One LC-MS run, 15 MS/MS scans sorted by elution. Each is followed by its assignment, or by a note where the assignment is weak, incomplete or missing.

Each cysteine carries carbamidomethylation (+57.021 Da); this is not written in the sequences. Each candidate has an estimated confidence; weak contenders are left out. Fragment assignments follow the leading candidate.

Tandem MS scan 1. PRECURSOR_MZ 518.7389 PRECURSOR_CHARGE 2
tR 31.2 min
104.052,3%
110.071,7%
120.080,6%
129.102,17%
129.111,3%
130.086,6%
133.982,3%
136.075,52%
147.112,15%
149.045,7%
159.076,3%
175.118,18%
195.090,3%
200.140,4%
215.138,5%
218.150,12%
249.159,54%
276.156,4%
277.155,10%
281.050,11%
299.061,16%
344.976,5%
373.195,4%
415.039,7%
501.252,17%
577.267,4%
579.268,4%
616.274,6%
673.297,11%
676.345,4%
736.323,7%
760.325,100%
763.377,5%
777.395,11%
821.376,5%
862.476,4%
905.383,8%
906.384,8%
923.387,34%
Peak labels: 175.12 (y1 +R); 501.25 (y3 +YY); 616.27 (y4 +D); 673.30 (y5 +G); 760.33 (y6 +S); 923.39 (y7 +Y); 277.16 (b2 +IY); 905.38 (y7-H2O); 249.16 (a2); 136.08 (imm Y); 906.38 (y7-H2O iso1)
Top hit: IYSGDYYR
Probability correct: 50%
Other candidates: LYSGDYYR (prob. 50%)
Mass alone cannot separate the I and L versions.
Precursor neutral mass: 1035.463 Da

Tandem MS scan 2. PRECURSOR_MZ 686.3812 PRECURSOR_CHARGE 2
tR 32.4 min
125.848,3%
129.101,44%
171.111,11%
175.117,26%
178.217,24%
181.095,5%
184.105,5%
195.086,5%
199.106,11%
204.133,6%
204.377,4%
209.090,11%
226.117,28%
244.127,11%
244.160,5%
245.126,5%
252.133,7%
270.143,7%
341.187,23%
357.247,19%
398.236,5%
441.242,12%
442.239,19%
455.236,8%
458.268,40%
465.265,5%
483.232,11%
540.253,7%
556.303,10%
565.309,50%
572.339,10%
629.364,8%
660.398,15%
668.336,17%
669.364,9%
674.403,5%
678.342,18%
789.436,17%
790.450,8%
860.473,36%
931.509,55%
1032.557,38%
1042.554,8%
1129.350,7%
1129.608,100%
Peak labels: 175.12 (y1 +R); 931.51 (y8); 1032.56 (y9 +T); 1129.61 (y10 +P); 565.31 (y10++); 441.24 (b4); 556.30 (y10-H2O++); 226.12 (b2-NH3); 171.11 (PT-CO internal); 181.10 (PT-H2O internal); 199.11 (PT internal)
Top hit: KNPTEIDALSKR
Probability correct: 50%
Other candidates: KNTPEIDALSKR (prob. 25%); none of these (prob. 25%)
Two adjacent residues could be the other way round.
Precursor neutral mass: 1370.748 Da

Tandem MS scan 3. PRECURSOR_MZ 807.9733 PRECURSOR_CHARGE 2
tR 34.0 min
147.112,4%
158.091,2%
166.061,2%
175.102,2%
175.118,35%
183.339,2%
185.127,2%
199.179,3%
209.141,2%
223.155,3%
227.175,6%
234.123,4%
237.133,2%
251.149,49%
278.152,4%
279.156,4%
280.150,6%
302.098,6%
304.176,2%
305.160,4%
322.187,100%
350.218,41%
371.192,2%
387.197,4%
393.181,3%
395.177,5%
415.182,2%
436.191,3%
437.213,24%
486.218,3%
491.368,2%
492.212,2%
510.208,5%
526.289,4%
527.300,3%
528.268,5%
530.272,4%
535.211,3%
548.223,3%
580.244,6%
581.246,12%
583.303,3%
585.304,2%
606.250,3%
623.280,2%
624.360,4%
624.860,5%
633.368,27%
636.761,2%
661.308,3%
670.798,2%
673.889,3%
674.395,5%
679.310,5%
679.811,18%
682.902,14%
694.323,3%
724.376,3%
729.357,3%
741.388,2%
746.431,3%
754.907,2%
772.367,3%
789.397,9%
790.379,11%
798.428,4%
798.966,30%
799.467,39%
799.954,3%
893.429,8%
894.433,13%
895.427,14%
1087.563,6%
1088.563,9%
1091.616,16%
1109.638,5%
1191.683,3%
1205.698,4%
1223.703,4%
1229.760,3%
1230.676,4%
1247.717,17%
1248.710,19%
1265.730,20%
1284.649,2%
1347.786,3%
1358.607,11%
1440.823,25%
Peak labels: 175.12 (y1 +R); 387.20 (y3 +PD); 1265.73 (y11); 682.90 (y12++ +V); 251.15 (b2 +LH); 350.22 (b3 +V); 633.37 (b6 +PSV); 1440.82 (b13); 158.09 (y1-NH3); 724.38 (y6-NH3); 1247.72 (y11-H2O); 1248.71 (y11-NH3); 624.36 (y11-H2O++); 624.86 (y11-NH3++); 673.89 (y12-H2O++); 674.40 (y12-NH3++); 223.16 (a2); 798.97 (precursor-H2O++); 799.47 (precursor-NH3++); 209.14 (HV-CO internal); 237.13 (HV internal)
Top hit: LHVPSVIKPTRPDR
Probability correct: 90%
Elemental formula: C72H123N23O19 | Matched intensity: 45% | Cleavages seen: 5 of 13 | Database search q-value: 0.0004 | Protein's organism: Homo sapiens | Precursor neutral mass: 1613.932 Da | Residues the ladder does not order: L1-H2, P4-V6, I7-R11, P12-D13

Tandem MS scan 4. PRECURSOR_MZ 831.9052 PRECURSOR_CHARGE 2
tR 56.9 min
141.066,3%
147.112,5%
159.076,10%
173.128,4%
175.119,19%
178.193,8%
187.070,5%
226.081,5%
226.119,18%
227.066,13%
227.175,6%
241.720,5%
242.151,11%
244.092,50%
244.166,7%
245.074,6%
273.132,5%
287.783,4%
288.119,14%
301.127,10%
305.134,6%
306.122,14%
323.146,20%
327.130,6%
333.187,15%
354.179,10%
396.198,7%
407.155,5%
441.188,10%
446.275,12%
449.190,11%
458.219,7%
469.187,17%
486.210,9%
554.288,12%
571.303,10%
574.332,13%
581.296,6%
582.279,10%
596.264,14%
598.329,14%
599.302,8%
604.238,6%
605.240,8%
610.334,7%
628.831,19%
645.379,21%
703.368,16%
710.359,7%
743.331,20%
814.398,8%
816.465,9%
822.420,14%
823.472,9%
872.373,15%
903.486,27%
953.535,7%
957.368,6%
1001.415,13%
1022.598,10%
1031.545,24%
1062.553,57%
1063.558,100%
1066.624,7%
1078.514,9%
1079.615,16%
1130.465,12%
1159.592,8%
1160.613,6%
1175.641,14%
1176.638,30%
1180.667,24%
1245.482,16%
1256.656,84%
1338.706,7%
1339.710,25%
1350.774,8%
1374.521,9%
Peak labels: 175.12 (y1 +R); 333.19 (y3 +GT); 446.28 (y4 +I); 574.33 (y5 +Q); 703.37 (y6 +E); 903.49 (y8 +SL); 1031.55 (y9 +Q); 1256.66 (y11 +PQ); 628.83 (y11++); 710.36 (y12++ +Y); 244.09 (b2 +DQ); 407.16 (b3 +Y); 571.30 (y10-H2O++); 226.08 (b2-H2O); 227.07 (b2-NH3); 354.18 (PQQ internal); 554.29 (PQQSL internal)
Top hit: DQYPQQSLEQIGTR
Probability correct: 99%
Elemental formula: C70H111N21O26 | Matched intensity: 30% | Cleavages seen: 9 of 13 | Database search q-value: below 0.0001 | Protein's organism: Homo sapiens | Precursor neutral mass: 1661.796 Da | Residues the ladder does not order: D1-Q2, P4-Q5, S7-L8, G12-T13
Probably mixed in: KGQGLTGPTLLPGTPAR, charge 2, m/z 832.48; its peaks: 598.33 (y6); 953.54 (b10); 1022.60 (y10); 1066.62 (b11); 1079.62 (y11); 1180.67 (y12); 1350.77 (y14)

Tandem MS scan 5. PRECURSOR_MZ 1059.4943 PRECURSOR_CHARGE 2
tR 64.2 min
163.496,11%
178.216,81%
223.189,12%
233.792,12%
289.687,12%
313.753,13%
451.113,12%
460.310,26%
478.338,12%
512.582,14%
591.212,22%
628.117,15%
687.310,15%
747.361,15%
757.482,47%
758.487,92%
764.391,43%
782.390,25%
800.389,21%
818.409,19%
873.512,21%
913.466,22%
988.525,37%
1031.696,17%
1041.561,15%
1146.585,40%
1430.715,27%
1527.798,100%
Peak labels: 747.36 (y7); 818.41 (y8 +A); 988.53 (y10 +GL); 1146.59 (y12 +SA); 1430.72 (y16); 1527.80 (y17 +P); 764.39 (y17++); 591.21 (b5); 800.39 (y8-H2O); 1041.56 (y11-H2O)
Top hit: SEENMPGGGLSAGLASANSNVR
Probability correct: 90%
Elemental formula: C84H140N28O34S | Matched intensity: 43% | Cleavages seen: 6 of 21 | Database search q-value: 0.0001 | Protein's organism: Homo sapiens | Precursor neutral mass: 2116.974 Da | Residues the ladder does not order: S1-M5, G7-L10, S11-A12, G13-L14, S16-R22

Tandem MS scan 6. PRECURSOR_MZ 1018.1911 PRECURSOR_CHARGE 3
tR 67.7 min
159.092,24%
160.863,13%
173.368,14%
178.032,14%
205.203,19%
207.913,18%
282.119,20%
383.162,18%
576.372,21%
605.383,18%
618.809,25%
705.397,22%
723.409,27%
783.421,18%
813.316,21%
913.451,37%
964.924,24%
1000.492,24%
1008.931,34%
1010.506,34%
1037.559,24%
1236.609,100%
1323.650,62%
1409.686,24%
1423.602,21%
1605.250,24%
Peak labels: 576.37 (y5); 1010.51 (y9); 1236.61 (y11 +PE); 618.81 (y11++); 1323.65 (y12 +S); 1037.56 (b9); 159.09 (imm W)
Top hit: WKPPLVQTSPPPATTQSPESTMDTSLKK
Probability correct: 60%
Other candidates: none of these (prob. 40%)
Precursor neutral mass: 3051.551 Da

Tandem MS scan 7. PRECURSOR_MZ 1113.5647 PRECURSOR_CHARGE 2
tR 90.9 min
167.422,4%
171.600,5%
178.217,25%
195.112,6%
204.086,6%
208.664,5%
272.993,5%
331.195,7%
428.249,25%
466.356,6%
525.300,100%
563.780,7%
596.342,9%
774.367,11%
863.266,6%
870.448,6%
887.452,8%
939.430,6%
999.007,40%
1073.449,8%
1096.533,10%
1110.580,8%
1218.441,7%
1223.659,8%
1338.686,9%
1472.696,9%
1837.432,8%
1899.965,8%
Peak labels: 331.20 (y3 +PSK); 428.25 (y4 +P); 525.30 (y5 +P); 596.34 (y6 +A); 1110.58 (y11); 1223.66 (y12 +L); 1338.69 (y13 +D); 1899.97 (y18); 999.01 (y19++ +P); 195.11 (PP internal)
Top hit: AASPPSYTLDLGESQLAPPPSK
Probability correct: 90%
Elemental formula: C99H156N24O34 | Matched intensity: 61% | Cleavages seen: 9 of 21 | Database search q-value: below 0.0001 | Protein's organism: Homo sapiens | Precursor neutral mass: 2225.115 Da | Residues the ladder does not order: A1-S3, P5-L9, G12-L16, P20-K22

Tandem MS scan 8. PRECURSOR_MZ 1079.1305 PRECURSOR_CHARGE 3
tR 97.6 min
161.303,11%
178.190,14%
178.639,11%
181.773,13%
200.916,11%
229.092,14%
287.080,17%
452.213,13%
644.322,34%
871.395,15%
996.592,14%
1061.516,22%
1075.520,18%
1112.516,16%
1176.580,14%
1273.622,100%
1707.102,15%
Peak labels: 644.32 (y6); 1075.52 (y11); 1273.62 (y13 +PT); 229.09 (b2 +NN)
Top hit: NNFDTEEYCMAVCGSAIPTTAASTPDAVDK
Probability correct: 60%
Other candidates: none of these (prob. 40%)
Precursor neutral mass: 3234.370 Da

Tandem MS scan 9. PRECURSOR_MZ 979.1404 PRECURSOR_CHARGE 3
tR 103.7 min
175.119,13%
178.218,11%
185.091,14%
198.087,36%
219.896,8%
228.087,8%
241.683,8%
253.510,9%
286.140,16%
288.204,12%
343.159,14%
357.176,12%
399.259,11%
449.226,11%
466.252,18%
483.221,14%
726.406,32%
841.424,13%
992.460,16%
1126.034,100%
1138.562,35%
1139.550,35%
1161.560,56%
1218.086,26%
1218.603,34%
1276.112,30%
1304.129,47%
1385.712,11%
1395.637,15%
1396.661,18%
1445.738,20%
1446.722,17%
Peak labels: 175.12 (y1 +R); 466.25 (y4 +PGH); 726.41 (y6 +LF); 841.42 (y7 +D); 1138.56 (y10 +PAE); 1395.64 (y12 +PC); 1126.03 (y20++); 1161.56 (y21++ +A); 1218.09 (y22++ +L); 1304.13 (y24++ +GD); 449.23 (y4-NH3); 198.09 (b3-H2O); 483.22 (b6-H2O); 185.09 (PS internal); 286.14 (LGD internal); 357.18 (ALGD internal)
Top hit: GSALGDLAPSRPPSFSPCPAEDLFPGHR
Probability correct: 90%
Elemental formula: C129H195N37O40S | Matched intensity: 64% | Cleavages seen: 10 of 27 | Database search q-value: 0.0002 | Protein's organism: Homo sapiens | Precursor neutral mass: 2934.399 Da | Residues the ladder does not order: G1-L4, G5-D6, P9-S16, P17-C18, P19-E21, L23-F24, P25-H27

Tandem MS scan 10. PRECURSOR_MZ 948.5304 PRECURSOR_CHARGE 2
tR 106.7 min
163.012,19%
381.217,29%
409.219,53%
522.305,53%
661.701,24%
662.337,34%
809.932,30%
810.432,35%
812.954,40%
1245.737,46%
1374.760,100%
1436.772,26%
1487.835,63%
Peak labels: 1245.74 (y11); 1374.76 (y12 +E); 1487.84 (y13 +L); 812.95 (y14++ +H); 409.22 (b4); 522.31 (b5 +L); 662.34 (b12++); 1436.77 (b13 +I); 809.93 (b15-H2O++); 810.43 (b15-H2O++ iso1)
Top hit: SLAHLETLSHSFILSLK
Probability correct: 90%
Elemental formula: C87H142N22O25 | Matched intensity: 87% | Cleavages seen: 6 of 16 | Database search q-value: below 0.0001 | Protein's organism: Homo sapiens | Precursor neutral mass: 1895.046 Da | Residues the ladder does not order: S1-A3, T7-F12, L14-K17

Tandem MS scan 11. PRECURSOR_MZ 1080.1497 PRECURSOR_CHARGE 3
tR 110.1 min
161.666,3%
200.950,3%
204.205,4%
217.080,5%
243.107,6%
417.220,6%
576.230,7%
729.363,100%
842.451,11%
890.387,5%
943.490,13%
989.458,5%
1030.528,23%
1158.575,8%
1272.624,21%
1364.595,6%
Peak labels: 417.22 (y3 +QNR); 729.36 (y6 +PSQ); 842.45 (y7 +L); 943.49 (y8 +T); 1030.53 (y9 +S); 1158.58 (y10 +Q); 1272.62 (y11 +N); 576.23 (b5); 890.39 (b8 +LNS); 989.46 (b9 +V); 217.08 (DT internal); 243.11 (NQ internal)
Top hit: TPDDFLNSVDEMDTGDTINQSTLPSQQNR
Probability correct: 90%
Elemental formula: C132H208N38O55S | Matched intensity: 93% | Cleavages seen: 10 of 28 | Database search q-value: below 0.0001 | Protein's organism: Homo sapiens | Precursor neutral mass: 3237.427 Da | Residues the ladder does not order: T1-F5, L6-S8, D10-I18, P24-Q26, Q27-R29

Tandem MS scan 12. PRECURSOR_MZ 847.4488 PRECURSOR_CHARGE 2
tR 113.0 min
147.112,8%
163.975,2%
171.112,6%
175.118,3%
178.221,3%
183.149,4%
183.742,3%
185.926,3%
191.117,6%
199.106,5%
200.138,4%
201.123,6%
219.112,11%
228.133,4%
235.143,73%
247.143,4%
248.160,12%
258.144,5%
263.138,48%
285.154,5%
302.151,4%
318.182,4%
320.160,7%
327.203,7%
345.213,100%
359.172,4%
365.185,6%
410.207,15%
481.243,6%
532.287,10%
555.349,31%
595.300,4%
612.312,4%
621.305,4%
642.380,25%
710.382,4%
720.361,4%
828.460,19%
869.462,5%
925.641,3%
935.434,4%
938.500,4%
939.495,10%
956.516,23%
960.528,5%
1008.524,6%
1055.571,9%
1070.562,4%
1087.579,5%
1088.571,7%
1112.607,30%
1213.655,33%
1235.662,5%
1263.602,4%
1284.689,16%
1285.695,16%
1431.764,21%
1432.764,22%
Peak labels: 147.11 (y1 +K); 248.16 (y2 +T); 345.21 (y3 +P); 555.35 (y5 +PI); 642.38 (y6 +S); 828.46 (y7 +W); 956.52 (y8 +Q); 1112.61 (y10 +GV); 1213.66 (y11 +T); 1284.69 (y12 +A); 1431.76 (y13 +F); 263.14 (b2 +YV); 410.21 (b3 +F); 481.24 (b4 +A); 327.20 (y3-H2O); 938.50 (y8-H2O); 939.50 (y8-NH3); 621.31 (b6-H2O); 235.14 (a2); 171.11 (PT-CO internal); 191.12 (FA-CO internal); 199.11 (PT internal); 200.14 (VQ-CO internal); 219.11 (FA internal); 228.13 (VQ internal); 247.14 (VF internal); 258.14 (TGV internal); 285.15 (GVQ internal); 302.15 (FAT-H2O internal); 318.18 (VFA internal); 320.16 (FAT internal); 1285.70 (y12 iso1); 1432.76 (y13 iso1)
Top hit: YVFATGVQWSPIPTK
Probability correct: 99%
Elemental formula: C82H120N18O21 | Matched intensity: 84% | Cleavages seen: 11 of 14 | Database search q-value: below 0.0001 | Protein's organism: Homo sapiens | Precursor neutral mass: 1692.883 Da | Residues the ladder does not order: Y1-V2, G6-V7, P11-I12

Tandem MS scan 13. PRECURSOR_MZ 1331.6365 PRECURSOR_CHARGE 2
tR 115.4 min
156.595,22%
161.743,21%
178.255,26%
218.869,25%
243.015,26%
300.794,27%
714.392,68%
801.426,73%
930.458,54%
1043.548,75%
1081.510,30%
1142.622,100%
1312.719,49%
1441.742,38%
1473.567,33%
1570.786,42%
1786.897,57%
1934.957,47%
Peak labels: 714.39 (y6); 801.43 (y7 +S); 930.46 (y8 +E); 1043.55 (y9 +L); 1142.62 (y10 +V); 1312.72 (y12 +GI); 1441.74 (y13 +E); 1570.79 (y14 +E); 1786.90 (y16 +DT); 1081.51 (y19++ +PMF)
Top hit: TGIDNPMFDTEEGIVLESPHYAVK
Probability correct: 90%
Elemental formula: C118H180N28O40S | Matched intensity: 72% | Cleavages seen: 10 of 23 | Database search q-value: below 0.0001 | Protein's organism: Homo sapiens | Precursor neutral mass: 2661.258 Da | Residues the ladder does not order: T1-N5, P6-F8, D9-T10, G13-I14, P19-K24

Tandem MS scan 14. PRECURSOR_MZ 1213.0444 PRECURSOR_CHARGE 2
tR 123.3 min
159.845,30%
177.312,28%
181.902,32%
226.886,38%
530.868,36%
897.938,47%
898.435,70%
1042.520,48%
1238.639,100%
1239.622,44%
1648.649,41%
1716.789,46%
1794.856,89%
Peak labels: 1042.52 (y12); 1238.64 (y14 +PV); 1794.86 (y19); 897.94 (y19++); 898.44 (y19++ iso1)
Top hit: [+42.0106]-MEGDGVPWGSEPVSGPGPGGGGMIR
Probability correct: 60%
Other candidates: none of these (prob. 40%)
Precursor neutral mass: 2424.074 Da

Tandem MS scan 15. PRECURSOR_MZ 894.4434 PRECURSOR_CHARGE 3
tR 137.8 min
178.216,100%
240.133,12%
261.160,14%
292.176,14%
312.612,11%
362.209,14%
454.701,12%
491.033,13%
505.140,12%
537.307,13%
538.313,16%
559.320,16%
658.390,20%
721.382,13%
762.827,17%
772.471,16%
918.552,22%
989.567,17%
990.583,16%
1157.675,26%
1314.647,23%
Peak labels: 559.32 (y5); 658.39 (y6 +V); 918.55 (y8 +FL); 989.57 (y9 +A); 1157.68 (y11 +PA); 240.13 (PAA internal)
Top hit: FPSSLTSSLCTDNNPAAFLVNQAVK
Probability correct: 60%
Other candidates: none of these (prob. 40%)
Precursor neutral mass: 2680.308 Da

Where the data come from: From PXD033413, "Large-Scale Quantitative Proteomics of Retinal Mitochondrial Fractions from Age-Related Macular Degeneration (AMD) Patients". The sample was prepared from Homo sapiens. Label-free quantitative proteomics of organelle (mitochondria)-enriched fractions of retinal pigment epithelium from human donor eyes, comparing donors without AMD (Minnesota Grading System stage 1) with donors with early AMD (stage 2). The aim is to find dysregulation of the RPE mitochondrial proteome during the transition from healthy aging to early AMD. Conditions of this sample: material: retinal pigment epithelium, organelle-enriched fraction; clinical group: no AMD (Minnesota Grading System stage 1). The proteins had been digested by trypsin. Which instrument? Orbitrap Fusion Lumos.